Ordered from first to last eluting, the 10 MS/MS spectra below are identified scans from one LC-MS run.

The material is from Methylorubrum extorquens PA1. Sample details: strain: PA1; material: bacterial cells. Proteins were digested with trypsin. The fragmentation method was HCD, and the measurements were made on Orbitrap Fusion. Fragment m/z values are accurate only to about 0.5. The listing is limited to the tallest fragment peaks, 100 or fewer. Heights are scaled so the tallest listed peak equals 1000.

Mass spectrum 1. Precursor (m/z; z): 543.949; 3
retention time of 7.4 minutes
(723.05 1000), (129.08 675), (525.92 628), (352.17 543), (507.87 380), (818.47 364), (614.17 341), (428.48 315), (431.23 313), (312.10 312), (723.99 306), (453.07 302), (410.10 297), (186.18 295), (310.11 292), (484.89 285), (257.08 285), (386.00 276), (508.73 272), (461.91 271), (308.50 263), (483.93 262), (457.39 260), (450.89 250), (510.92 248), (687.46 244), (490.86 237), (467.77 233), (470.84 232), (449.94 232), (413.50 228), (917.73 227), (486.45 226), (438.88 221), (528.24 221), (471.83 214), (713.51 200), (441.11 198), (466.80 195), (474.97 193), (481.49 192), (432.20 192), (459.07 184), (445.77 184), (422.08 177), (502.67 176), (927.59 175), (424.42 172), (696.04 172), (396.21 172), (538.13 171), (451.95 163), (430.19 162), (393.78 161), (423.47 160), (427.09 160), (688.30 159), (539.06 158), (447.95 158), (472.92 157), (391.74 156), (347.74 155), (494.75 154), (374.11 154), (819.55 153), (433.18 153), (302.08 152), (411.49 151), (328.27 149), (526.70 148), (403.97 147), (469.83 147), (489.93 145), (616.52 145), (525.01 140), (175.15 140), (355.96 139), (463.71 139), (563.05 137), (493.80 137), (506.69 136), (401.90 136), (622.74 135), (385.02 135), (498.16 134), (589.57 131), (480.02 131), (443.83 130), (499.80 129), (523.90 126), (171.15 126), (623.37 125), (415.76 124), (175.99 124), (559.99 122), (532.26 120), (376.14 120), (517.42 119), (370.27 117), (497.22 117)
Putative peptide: GKAEQQAVDSGKGQAR (99%)
Peaks accounted for:
| m/z | ion |
|---|---|
| 129.08 | b3(2+) |
| 175.15 | y1 |
| 186.18 | b2 |
| 257.08 | b3 |
| 352.17 | y7(2+) |
| 374.11 | y3 |
| 431.23 | y4 |
| 494.75 | y10(2+) |
| 507.87 | b10(2+) |
| 616.52 | y6 |
| 687.46 | y13(2+) |
| 723.05 | y14(2+) |
| 818.47 | y8 |
| 819.55 | y8 13C |
| 927.59 | b9 |

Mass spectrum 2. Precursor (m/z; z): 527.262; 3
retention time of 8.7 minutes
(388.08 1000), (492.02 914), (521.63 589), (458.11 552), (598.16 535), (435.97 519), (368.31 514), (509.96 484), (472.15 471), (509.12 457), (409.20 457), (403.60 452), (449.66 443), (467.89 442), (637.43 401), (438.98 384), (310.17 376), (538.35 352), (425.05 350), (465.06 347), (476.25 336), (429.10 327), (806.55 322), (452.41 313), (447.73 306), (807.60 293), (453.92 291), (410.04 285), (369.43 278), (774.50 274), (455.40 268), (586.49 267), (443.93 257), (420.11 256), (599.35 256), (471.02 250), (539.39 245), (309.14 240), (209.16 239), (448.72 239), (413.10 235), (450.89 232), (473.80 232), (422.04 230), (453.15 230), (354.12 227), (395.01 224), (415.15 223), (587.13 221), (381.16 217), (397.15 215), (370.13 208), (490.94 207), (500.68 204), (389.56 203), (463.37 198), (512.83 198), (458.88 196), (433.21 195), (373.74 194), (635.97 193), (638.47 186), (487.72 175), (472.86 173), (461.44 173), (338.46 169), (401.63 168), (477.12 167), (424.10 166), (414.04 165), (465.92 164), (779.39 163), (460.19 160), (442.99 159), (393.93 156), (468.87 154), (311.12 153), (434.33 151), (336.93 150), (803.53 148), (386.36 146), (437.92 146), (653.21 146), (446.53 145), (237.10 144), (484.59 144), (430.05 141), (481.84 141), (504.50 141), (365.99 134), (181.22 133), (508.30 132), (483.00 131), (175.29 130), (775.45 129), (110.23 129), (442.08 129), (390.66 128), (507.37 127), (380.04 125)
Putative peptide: TRQPDHAHVEYAR (99%)
Peaks accounted for:
| m/z | ion |
|---|---|
| 110.23 | H immonium |
| 175.29 | y1 |
| 368.31 | b6(2+) |
| 386.36 | b3 |
| 388.08 | y6(2+) |
| 403.60 | b7(2+) |
| 409.20 | y3 |
| 472.15 | b8(2+) |
| 492.02 | y8(2+) |
| 538.35 | y4 |
| 586.49 | b10(2+) |
| 598.16 | y10(2+) |
| 637.43 | y5 |
| 638.47 | y5 13C |
| 774.50 | y6 |
| 775.45 | y6 13C |
| 806.55 | b7 |

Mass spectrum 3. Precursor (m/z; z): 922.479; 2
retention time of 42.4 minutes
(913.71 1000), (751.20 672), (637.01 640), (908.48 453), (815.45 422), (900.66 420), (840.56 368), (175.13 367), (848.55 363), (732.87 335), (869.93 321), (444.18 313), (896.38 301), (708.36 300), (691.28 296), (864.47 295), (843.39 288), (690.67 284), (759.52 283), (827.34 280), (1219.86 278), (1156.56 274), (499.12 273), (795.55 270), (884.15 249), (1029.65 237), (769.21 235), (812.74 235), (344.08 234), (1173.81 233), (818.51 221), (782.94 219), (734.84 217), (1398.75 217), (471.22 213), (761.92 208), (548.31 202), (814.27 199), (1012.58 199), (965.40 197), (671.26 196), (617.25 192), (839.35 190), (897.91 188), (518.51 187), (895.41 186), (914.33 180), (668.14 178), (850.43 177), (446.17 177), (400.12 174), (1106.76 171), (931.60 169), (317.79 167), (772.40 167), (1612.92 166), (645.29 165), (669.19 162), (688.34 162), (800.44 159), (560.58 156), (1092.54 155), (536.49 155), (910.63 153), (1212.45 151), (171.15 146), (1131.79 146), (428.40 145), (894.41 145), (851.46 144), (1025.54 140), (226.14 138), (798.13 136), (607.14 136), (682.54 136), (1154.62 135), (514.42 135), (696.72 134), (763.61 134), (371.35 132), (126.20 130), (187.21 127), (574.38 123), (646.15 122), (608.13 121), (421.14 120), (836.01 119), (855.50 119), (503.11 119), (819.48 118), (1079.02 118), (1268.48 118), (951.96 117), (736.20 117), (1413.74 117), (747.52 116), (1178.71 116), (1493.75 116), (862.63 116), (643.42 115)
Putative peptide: TLEVEVSGPGSGRESALR (85%)
Peaks accounted for:
| m/z | ion |
|---|---|
| 175.13 | y1 |
| 187.21 | a2 |
| 344.08 | b3 |
| 446.17 | y4 |
| 637.01 | y13(2+) |
| 643.42 | a6 |
| 671.26 | b6 |
| 751.20 | y15(2+) |
| 815.45 | b8 |
| 894.41 | b9-H2O |
| 913.71 | precursor-H2O(2+) |
| 1029.65 | y10 |
| 1156.56 | y12-NH3 |
| 1398.75 | b14 |

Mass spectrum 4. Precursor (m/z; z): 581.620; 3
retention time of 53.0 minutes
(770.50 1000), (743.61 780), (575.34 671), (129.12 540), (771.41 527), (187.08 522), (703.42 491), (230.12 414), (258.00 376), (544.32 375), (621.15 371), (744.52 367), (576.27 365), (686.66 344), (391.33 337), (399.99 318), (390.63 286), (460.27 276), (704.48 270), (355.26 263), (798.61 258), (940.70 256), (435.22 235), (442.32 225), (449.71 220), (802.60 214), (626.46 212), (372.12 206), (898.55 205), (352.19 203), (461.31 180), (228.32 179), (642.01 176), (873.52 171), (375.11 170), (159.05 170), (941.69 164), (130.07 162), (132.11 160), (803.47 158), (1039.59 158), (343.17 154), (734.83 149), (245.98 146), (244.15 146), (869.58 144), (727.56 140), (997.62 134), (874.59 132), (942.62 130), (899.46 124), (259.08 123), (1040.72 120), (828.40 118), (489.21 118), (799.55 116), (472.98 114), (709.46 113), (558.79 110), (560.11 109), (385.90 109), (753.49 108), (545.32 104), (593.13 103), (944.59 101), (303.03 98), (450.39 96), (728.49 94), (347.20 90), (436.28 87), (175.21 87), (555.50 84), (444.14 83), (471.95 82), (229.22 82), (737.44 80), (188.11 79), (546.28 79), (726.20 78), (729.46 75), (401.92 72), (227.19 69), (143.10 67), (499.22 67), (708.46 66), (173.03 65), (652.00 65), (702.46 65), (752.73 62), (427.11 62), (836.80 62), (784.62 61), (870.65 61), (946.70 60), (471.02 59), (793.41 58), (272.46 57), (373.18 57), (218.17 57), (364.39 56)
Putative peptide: AWNMGWVKPEPSANR (99%)
Peaks accounted for:
| m/z | ion |
|---|---|
| 159.05 | W immonium |
| 175.21 | y1 |
| 230.12 | a2 |
| 258.00 | b2 |
| 343.17 | y3-NH3 |
| 372.12 | b3 |
| 373.18 | b3 13C |
| 385.90 | y7(2+) |
| 449.71 | y8(2+) |
| 499.22 | y9(2+) |
| 544.32 | y5 |
| 545.32 | y5 13C |
| 560.11 | b5 |
| 621.15 | y11(2+) |
| 686.66 | y12(2+) |
| 743.61 | y13(2+) |
| 770.50 | y7 |
| 771.41 | y7 13C |
| 898.55 | y8 |
| 899.46 | y8 13C |
| 997.62 | y9 |

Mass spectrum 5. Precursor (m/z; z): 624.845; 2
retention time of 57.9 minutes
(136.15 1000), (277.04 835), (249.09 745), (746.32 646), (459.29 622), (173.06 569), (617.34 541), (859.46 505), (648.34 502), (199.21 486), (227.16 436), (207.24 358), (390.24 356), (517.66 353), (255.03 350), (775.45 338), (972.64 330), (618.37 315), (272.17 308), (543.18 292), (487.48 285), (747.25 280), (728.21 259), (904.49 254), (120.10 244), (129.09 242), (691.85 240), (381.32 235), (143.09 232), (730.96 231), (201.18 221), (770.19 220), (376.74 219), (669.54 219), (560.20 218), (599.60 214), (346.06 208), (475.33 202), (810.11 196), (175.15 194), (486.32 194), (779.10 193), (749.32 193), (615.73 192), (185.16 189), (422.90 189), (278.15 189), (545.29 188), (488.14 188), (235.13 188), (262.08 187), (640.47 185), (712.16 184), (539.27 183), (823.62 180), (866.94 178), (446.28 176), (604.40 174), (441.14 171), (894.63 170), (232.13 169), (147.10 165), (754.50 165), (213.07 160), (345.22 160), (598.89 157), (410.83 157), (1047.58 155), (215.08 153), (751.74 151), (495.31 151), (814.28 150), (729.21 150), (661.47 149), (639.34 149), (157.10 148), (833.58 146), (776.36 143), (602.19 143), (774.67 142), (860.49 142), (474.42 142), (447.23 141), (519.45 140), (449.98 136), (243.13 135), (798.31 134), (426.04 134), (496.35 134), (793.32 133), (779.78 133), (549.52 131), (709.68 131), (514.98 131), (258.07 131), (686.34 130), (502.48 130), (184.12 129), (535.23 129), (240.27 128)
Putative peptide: LYLLEGTPGTGK (99%)
Peaks accounted for:
| m/z | ion |
|---|---|
| 129.09 | y1-H2O |
| 136.15 | Y immonium |
| 147.10 | y1 |
| 249.09 | a2 |
| 277.04 | b2 |
| 345.22 | y4-NH3 |
| 390.24 | b3 |
| 459.29 | y5 |
| 475.33 | a4 |
| 604.40 | a5 |
| 617.34 | y7 |
| 746.32 | y8 |
| 747.25 | y8 13C |
| 859.46 | y9 |
| 860.49 | y9 13C |
| 972.64 | y10 |

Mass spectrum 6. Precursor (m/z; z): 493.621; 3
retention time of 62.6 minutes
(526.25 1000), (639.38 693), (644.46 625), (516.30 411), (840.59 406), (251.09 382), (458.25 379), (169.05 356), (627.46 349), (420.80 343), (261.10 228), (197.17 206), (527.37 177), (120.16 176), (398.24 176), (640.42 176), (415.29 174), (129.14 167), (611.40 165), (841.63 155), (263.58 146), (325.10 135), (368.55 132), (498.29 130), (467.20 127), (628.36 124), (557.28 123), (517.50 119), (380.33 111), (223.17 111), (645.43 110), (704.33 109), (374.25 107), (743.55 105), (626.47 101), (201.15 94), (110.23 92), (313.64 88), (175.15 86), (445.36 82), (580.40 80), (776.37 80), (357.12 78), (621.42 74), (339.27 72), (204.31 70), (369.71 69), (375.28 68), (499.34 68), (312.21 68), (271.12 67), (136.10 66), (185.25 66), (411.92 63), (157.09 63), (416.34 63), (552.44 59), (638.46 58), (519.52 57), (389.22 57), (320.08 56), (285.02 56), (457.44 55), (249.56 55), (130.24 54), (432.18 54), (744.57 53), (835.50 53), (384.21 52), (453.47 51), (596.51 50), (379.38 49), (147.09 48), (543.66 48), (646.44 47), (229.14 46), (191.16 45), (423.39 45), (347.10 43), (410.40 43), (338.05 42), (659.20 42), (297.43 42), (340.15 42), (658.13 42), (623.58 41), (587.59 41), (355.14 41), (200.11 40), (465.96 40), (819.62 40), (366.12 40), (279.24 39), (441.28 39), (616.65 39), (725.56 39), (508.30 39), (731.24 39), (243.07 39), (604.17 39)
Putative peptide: HLFQIPVQAAIGGK (99%)
Peaks accounted for:
| m/z | ion |
|---|---|
| 120.16 | F immonium |
| 129.14 | y1-H2O |
| 147.09 | y1 |
| 223.17 | a2 or y5(2+) |
| 251.09 | b2 |
| 261.10 | y3 |
| 263.58 | b4(2+) |
| 374.25 | y4 |
| 398.24 | b3 |
| 420.80 | y9(2+) |
| 445.36 | y5 |
| 498.29 | y6-H2O or a4 |
| 508.30 | b4-H2O |
| 516.30 | y6 |
| 517.50 | y6 13C |
| 526.25 | b4 |
| 527.37 | b4 13C |
| 611.40 | a5 |
| 639.38 | b5 |
| 640.42 | b5 13C |
| 644.46 | y7 |
| 645.43 | y7 13C |
| 743.55 | y8 |
| 744.57 | y8 13C |
| 835.50 | b7 |
| 840.59 | y9 |
| 841.63 | y9 13C |

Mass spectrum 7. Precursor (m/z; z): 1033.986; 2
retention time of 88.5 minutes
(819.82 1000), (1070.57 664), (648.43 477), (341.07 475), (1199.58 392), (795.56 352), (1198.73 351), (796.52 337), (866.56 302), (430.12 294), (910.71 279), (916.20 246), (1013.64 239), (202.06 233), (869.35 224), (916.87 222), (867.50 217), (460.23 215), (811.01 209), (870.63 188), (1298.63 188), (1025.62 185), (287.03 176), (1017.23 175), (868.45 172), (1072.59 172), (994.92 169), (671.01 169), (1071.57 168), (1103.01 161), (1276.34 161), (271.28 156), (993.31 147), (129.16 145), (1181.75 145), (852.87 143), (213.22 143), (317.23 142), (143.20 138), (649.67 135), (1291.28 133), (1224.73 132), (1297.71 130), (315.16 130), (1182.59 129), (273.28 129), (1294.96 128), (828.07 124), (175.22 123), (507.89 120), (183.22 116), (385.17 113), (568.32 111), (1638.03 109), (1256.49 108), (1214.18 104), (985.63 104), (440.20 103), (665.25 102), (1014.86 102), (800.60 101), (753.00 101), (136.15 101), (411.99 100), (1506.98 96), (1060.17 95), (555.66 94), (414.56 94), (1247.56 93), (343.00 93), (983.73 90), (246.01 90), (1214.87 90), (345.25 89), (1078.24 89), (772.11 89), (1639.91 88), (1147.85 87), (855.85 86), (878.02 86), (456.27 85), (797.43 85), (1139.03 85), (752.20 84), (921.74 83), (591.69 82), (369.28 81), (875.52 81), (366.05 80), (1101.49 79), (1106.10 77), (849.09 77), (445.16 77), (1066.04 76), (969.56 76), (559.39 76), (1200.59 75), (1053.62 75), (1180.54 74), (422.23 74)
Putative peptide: SGGLDPDQVQGFAFGMGIDR (99%)
Peaks accounted for:
| m/z | ion |
|---|---|
| 175.22 | y1 |
| 202.06 | b3 |
| 273.28 | y2-NH3 |
| 315.16 | b4 |
| 430.12 | b5 |
| 460.23 | y4 |
| 648.43 | y6 |
| 795.56 | y7 |
| 819.82 | y15(2+) |
| 866.56 | y8 |
| 867.50 | y8 13C |
| 869.35 | b9 |
| 969.56 | a10 |
| 1013.64 | y9 |
| 1053.62 | y10-NH3 |
| 1070.57 | y10 |
| 1071.57 | y10 13C |
| 1180.54 | y11-H2O |
| 1198.73 | y11 |
| 1297.71 | y12 |
| 1638.03 | y15 |

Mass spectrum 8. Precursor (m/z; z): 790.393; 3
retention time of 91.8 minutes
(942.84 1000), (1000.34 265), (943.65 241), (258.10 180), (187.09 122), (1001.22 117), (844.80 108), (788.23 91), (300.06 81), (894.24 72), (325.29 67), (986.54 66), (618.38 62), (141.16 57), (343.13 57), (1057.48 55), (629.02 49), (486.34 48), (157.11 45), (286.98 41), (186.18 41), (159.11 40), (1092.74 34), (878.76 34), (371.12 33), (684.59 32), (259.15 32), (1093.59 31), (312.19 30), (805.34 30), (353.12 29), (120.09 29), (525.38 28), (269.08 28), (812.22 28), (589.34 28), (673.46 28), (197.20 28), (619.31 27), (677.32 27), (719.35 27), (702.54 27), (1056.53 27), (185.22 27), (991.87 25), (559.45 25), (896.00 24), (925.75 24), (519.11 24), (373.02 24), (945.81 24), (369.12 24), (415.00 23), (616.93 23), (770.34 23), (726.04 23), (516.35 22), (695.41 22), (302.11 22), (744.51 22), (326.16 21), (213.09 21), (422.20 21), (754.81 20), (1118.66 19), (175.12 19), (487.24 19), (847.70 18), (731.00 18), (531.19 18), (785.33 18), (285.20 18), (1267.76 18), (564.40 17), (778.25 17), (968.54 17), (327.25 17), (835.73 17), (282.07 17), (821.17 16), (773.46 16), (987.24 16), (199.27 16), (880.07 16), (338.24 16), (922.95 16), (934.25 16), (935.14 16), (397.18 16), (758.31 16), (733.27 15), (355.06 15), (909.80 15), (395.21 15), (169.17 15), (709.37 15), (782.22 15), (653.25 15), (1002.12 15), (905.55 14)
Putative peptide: ADALDPVLNDIDRDLDNSLER (99%)
Peaks accounted for:
| m/z | ion |
|---|---|
| 157.11 | y1-H2O |
| 159.11 | a2 |
| 187.09 | b2 |
| 258.10 | b3 |
| 371.12 | b4 |
| 616.93 | y10(2+) |
| 618.38 | y5 |
| 619.31 | y5 13C |
| 673.46 | y11(2+) |
| 788.23 | y13(2+) |
| 844.80 | y14(2+) |
| 942.84 | y16(2+) |
| 1000.34 | y17(2+) |
| 1056.53 | y18(2+) |

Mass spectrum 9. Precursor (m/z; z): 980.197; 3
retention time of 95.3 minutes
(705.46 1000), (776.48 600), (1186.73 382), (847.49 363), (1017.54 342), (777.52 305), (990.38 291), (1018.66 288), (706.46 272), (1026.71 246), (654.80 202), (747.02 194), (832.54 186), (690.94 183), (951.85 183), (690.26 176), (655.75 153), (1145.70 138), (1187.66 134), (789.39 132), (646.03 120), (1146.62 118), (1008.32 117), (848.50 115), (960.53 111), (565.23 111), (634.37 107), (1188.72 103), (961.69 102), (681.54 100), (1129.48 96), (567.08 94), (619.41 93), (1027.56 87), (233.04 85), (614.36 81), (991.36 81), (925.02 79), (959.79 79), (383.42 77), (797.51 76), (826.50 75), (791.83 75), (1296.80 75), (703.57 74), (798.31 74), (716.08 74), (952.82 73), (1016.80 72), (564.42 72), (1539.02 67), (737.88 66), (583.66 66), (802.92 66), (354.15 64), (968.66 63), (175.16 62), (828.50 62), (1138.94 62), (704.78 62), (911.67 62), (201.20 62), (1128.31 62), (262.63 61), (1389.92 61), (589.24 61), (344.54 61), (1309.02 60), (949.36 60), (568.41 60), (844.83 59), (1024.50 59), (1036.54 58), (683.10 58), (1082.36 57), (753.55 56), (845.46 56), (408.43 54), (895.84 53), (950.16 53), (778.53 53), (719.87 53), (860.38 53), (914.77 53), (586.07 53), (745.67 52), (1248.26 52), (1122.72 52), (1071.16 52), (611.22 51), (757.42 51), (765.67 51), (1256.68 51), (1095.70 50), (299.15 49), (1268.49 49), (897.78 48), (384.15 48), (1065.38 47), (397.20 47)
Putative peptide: AALLRLDGTDPNAALTSLQGLAAPTNAFR (99%)
Peaks accounted for:
| m/z | ion |
|---|---|
| 175.16 | y1 |
| 619.41 | b12(2+) |
| 654.80 | b13(2+) |
| 681.54 | b14-H2O(2+) |
| 690.26 | b14(2+) |
| 705.46 | y6 |
| 706.46 | y6 13C |
| 747.02 | b15(2+) |
| 753.55 | b7 |
| 776.48 | y7 |
| 777.52 | y7 13C |
| 797.51 | b16(2+) |
| 847.49 | y8 |
| 848.50 | y8 13C |
| 897.78 | b18(2+) |
| 911.67 | b9 |
| 960.53 | y9 |
| 990.38 | b20(2+) |
| 1017.54 | y10 |
| 1026.71 | b10 |
| 1027.56 | b10 13C |
| 1082.36 | b22(2+) |
| 1095.70 | a11 |
| 1145.70 | y11 |
| 1146.62 | y11 13C |

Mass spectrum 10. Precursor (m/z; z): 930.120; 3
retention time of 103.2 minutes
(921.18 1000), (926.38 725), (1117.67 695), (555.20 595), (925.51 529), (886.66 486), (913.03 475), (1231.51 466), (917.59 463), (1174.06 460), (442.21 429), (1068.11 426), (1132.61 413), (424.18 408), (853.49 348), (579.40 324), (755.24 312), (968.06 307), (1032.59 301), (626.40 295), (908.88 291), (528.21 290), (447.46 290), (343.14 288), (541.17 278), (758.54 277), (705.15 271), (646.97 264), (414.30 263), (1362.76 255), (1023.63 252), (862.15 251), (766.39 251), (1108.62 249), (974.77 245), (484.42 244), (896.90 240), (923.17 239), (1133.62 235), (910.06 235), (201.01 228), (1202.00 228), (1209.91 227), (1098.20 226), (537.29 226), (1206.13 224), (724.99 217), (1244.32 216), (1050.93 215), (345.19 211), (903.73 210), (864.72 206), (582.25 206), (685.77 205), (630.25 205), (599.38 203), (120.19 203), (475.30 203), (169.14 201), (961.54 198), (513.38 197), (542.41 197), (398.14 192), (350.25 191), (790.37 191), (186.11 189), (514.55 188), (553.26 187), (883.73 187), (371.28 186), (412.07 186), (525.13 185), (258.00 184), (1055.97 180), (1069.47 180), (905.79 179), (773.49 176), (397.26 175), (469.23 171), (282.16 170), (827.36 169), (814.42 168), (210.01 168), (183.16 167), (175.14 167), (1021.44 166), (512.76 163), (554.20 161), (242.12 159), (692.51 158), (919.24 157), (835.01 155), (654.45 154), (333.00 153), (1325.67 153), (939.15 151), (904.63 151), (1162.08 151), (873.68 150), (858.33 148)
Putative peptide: AGLEALVAETGADEVMVASAIYDHEAR (99%)
Peaks accounted for:
| m/z | ion |
|---|---|
| 175.14 | y1 |
| 242.12 | b3 |
| 371.28 | b4 |
| 424.18 | b5-H2O |
| 442.21 | b5 |
| 537.29 | b6-H2O |
| 555.20 | b6 |
| 654.45 | b7 |
| 790.37 | y6 |
| 853.49 | y15(2+) |
| 864.72 | b18(2+) |
| 917.59 | y17(2+) |
| 968.06 | y18(2+) |
| 1032.59 | y19(2+) |
| 1068.11 | y20(2+) |
| 1117.67 | y21(2+) |
| 1132.61 | y10 |
| 1133.62 | y10 13C |
| 1174.06 | y22(2+) |
| 1209.91 | y23(2+) |
| 1231.51 | y11 |
| 1362.76 | y12 |